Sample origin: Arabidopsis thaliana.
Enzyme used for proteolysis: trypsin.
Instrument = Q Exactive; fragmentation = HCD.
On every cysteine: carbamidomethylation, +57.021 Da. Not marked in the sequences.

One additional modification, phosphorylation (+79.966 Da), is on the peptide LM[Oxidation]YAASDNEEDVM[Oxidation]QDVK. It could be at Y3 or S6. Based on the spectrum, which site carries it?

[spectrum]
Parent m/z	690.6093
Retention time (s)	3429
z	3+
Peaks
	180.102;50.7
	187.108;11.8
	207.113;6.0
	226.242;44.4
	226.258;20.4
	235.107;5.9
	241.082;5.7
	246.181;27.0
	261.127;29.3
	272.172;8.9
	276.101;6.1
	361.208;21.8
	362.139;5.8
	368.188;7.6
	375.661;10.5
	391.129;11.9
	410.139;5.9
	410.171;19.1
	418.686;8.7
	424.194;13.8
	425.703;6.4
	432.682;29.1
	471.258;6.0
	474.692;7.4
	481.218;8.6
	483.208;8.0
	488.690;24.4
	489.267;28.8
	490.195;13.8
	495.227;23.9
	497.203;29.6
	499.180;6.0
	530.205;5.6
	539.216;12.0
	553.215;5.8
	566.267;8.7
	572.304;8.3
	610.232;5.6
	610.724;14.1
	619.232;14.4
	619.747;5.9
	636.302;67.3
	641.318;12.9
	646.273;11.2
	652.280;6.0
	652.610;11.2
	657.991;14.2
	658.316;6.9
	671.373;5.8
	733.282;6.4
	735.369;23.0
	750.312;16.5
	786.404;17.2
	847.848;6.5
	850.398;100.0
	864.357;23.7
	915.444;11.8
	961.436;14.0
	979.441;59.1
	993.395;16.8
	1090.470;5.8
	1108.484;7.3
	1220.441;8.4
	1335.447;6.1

The site of modification is S6; the peptide is LM[Oxidation]YAAS[Phospho]DNEEDVM[Oxidation]QDVK. Looking at b3 at 424.194, b4 at 495.227 and b5 at 566.267, the match is with S6, not with Y3.

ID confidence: 99%
What each peak is:
207.113: int(YA-CO)
235.107: int(YA)
246.181: y2
261.127: b2
276.101: int(M[Oxidation]Q)
361.208: y3
362.139: int(DVM[Oxidation])
368.188: y6++
391.129: int(M[Oxidation]QD)
424.194: b3
425.703: y7++
471.258: y4-H2O
481.218: y8-H2O++
489.267: y4
490.195: int(DVM[Oxidation]Q)
495.227: b4
566.267: b5
572.304: y5-CH4SO
636.302: y5
671.373: y6-CH4SO
735.369: y6
750.312: b7-H3PO4
786.404: y7-CH4SO
850.398: y7
864.357: b8-H3PO4
915.444: y8-CH4SO
961.436: y8-H2O
979.441: y8
993.395: b9-H3PO4
1090.470: y9-H2O
1108.484: y9
1335.447: b11